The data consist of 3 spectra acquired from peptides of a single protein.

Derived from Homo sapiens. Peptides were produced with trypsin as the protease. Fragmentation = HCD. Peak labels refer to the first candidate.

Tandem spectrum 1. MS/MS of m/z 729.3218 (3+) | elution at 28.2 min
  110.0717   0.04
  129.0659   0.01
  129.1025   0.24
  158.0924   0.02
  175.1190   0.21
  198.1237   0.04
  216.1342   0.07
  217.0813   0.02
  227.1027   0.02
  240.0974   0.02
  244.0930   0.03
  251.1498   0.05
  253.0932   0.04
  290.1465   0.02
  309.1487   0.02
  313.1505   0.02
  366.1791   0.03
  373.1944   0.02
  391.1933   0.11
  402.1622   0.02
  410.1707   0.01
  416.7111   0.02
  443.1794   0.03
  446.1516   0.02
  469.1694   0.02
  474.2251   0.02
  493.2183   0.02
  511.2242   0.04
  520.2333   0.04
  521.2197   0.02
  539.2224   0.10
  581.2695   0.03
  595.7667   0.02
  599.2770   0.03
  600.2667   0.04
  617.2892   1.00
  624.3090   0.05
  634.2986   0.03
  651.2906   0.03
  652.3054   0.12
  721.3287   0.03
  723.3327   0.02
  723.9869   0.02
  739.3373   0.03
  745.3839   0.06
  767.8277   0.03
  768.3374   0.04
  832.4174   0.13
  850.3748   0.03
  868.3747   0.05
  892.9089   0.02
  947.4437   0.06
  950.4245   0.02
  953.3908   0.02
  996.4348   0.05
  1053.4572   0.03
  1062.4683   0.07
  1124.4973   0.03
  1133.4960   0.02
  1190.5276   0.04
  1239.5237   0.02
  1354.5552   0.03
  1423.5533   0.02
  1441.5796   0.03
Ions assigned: y5+ (617.2892), y1+ (175.1190), y7+ (832.4174), b6+ (652.3054), y3+ (391.1933), b5+ (539.2224), y9+ (1062.4683), internal SK (216.1342), y8+ (947.4437), y6+ (745.3839), b9+ (996.4348), a6+ (624.3090), b8+ (868.3747), internal HL (251.1498), y11+ (1190.5276), y4+ (520.2333), internal SK-H2O (198.1237), internal DH (253.0932), imm(H) (110.0717), y5-NH3+ (600.2667), a5+ (511.2242), y5-H2O+ (599.2770), internal QD (244.0930), b13+ (1354.5552), internal PETD (443.1794), b7+ (739.3373), b6-H2O+ (634.2986), internal DHL (366.1791), b11+ (1124.4973), b8-H2O+ (850.3748), b7-H2O+ (721.3287), y14++ (767.8277), y12-NH3++ (651.2906), b10+ (1053.4572), b14+ (1441.5796), y11++ (595.7667), y7++ (416.7111), internal PE (227.1027), y5++ (309.1487), b4+ (402.1622), y8++ (474.2251), y2+ (290.1465), b12+ (1239.5237), y10+ (1133.4960), y1-NH3+ (158.0924), y17++ (950.4245), y6++ (373.1944), internal SE (217.0813), y16++ (892.9089), internal GA (129.0659)
Ranking:
* ASQDHLSEQGADDSKPETDR (confidence 99%)

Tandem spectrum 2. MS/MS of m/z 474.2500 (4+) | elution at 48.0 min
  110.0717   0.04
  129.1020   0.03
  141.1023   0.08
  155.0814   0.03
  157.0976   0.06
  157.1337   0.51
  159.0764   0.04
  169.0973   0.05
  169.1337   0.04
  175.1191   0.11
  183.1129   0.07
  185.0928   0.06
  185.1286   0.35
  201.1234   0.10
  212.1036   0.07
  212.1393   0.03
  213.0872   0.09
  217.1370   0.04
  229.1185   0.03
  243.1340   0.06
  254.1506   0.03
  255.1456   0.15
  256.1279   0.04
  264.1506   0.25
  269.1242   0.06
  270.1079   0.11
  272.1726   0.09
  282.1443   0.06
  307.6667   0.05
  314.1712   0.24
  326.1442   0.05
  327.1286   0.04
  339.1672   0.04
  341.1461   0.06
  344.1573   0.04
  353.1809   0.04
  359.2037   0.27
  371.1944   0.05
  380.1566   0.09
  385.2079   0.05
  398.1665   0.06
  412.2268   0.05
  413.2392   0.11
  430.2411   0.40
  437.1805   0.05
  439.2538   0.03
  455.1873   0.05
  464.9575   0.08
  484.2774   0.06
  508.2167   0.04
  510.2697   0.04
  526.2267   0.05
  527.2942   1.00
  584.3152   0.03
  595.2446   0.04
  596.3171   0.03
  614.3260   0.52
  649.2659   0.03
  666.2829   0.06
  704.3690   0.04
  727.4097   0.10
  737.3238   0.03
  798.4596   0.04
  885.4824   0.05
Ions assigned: y5+ (527.2942), y6+ (614.3260), a2+ (157.1337), y4+ (430.2411), b2+ (185.1286), y3+ (359.2037), y5++ (264.1506), b3+ (314.1712), y2-NH3+ (255.1456), internal GPD (270.1079), y1+ (175.1191), b4+ (413.2392), y7+ (727.4097), internal IS (201.1234), y2+ (272.1726), internal PD (213.0872), internal PA-CO (141.1023), internal IS-H2O (183.1129), b5+ (484.2774), internal SP-CO (157.0976), internal LE (243.1340), internal SP (185.0928), internal PDGQ (398.1665), internal AGPD (341.1461), internal PA (169.0973), y4-H2O+ (412.2268), y9+ (885.4824), y6++ (307.6667), internal SPA (256.1279), y5-NH3+ (510.2697), internal PASP (353.1809), internal GQAS (344.1573), internal GPDG (327.1286), internal AS (159.0764), internal EV (229.1185), internal GP (155.0814), y6-H2O+ (596.3171)
Ranking:
* ALEVAGPDGQASAISPASPR (confidence 90%)

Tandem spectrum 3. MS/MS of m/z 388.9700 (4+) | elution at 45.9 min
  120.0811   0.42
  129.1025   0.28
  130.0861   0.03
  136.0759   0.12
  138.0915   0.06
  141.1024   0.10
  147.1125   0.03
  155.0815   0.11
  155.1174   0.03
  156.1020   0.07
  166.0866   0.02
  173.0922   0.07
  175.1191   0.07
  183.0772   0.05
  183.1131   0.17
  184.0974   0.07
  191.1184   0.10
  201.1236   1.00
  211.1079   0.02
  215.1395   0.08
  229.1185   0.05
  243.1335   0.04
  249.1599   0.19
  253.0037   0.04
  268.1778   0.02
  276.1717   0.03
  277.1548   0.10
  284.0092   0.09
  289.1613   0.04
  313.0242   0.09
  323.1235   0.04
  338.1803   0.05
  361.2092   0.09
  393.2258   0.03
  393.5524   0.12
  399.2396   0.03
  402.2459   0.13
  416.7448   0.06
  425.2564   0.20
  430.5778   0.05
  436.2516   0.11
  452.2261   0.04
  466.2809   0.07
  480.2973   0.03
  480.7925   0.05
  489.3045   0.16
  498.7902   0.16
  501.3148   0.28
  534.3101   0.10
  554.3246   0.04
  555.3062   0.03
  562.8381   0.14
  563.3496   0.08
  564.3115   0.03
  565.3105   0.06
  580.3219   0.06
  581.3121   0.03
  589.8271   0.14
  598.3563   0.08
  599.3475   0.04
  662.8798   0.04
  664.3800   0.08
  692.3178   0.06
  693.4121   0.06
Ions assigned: a2+ (201.1236), imm(F) (120.0811), y1-H2O+ (129.1025), y6++ (425.2564), y7++ (489.3045), y8++ (562.8381), imm(Y) (136.0759), internal LE-CO (215.1395), y9++ (598.3563), y3+ (466.2809), y6-NH3++ (416.7448), y5+ (693.4121), y4+ (580.3219), b2+ (229.1185), y7-NH3++ (480.7925), internal LE (243.1335), y10++ (662.8798), y8-NH3++ (554.3246), y1-NH3+ (130.0861), y9+++ (399.2396), internal FK (276.1717), y1+ (147.1125), b2-H2O+ (211.1079)
Ranking:
* DLEAFKRLNYRK (confidence 99%)

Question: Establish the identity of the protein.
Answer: Break repair meiotic recombinase recruitment factor 1 (BRME1, Q0VDD7).

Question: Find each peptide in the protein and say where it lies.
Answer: ASQDHLSEQGADDSKPETDR (207-226), ALEVAGPDGQASAISPASPR (353-372), DLEAFKRLNYRK (628-639).

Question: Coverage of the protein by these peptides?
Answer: 52 of 668 residues covered (8%).